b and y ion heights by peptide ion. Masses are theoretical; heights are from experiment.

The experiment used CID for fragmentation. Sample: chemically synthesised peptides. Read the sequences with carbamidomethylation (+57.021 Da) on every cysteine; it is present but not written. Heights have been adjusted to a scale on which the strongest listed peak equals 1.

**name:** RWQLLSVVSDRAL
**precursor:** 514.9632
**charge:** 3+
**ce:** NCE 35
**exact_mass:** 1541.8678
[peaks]
203.139:0.020 y(2), 281.153:0.010 y(5)^2+, 330.687:0.160 y(6)^2+, 349.211:0.060 b(5)^2+, 359.240:0.030 y(3),
380.222:0.100 y(7)^2+, 392.727:0.040 b(6)^2+, 423.738:0.070 y(8)^2+, 442.261:0.340 b(7)^2+, 471.246:0.220 b(3),
474.267:0.210 y(4), 480.280:0.040 y(9)^2+, 491.795:1.000 b(8)^2+, 535.311:0.310 b(9)^2+, 536.822:0.050 y(10)^2+,
561.299:0.620 y(5), 584.330:0.050 b(4), 592.825:0.020 b(10)^2+, 600.851:0.010 y(11)^2+, 660.367:0.420 y(6),
670.875:0.190 b(11)^2+, 697.414:0.080 b(5), 706.394:0.760 b(12)^2+, 759.436:0.030 y(7), 784.446:0.060 b(6),
846.468:0.040 y(8), 883.515:0.160 b(7)

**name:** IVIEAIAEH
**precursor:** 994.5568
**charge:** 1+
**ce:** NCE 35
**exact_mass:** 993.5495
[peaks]
285.119:0.062 y(2), 356.156:0.240 y(3), 455.286:0.135 b(4), 469.241:0.292 y(4), 526.324:1.000 b(5),
540.278:0.271 y(5), 639.408:0.375 b(6), 669.320:0.229 y(6), 710.445:0.542 b(7), 782.404:0.104 y(7),
839.487:0.573 b(8), 881.473:0.021 y(8)

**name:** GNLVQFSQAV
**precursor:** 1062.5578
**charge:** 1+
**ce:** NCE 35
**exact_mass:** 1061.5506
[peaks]
384.224:0.020 b(4), 404.214:0.010 y(4), 512.283:0.030 b(5), 551.282:0.070 y(5), 659.351:0.150 b(6),
679.341:0.230 y(6), 746.383:0.140 b(7), 778.409:0.070 y(7), 874.442:0.380 b(8), 891.493:0.040 y(8),
945.479:1.000 b(9)